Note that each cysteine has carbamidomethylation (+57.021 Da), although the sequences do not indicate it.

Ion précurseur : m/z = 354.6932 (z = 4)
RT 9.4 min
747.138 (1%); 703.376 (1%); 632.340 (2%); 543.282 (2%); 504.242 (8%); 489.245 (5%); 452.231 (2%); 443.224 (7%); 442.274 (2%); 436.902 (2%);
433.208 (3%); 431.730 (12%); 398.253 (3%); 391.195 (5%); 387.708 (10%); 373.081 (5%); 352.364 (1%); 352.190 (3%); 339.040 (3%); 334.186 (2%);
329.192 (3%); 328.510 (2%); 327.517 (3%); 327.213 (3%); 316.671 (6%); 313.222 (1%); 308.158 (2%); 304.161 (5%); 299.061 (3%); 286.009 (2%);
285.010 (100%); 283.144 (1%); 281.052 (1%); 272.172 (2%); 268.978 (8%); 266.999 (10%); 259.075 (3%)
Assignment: AKLEAEAAKAEER
Estimated probability: 99%
Close rivals: none
Mods: none
Calculated mass: 1414.7416 Da
Precursor error: +1.5 ppm
Intensity explained: 22%
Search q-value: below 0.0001
Protein match: Uncharacterized protein (MXAN_1142, Q1DD71)
Residues: 413-425
Precursor neutral mass: 1414.744 Da
Order not shown by the fragments: A1-L3, E12-R13
Assigned peaks: y2 (304.161), y3 (433.208), y4 (504.242), y5 (632.340), y5++ (316.671), y6 (703.376), y6++ (352.190), y7++ (387.708), y8++ (452.231), b3 (313.222), b4 (442.274), y5-NH3++ (308.158), y8-H2O++ (443.224)

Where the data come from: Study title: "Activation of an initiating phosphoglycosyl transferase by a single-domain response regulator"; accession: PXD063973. Source organism: Myxococcus xanthus DK 1622. Conditions of this sample: strain: DK1622 background; material: cells. Proteolytic enzyme: trypsin. Note that the data were acquired on Orbitrap Exploris 480 with HCD fragmentation.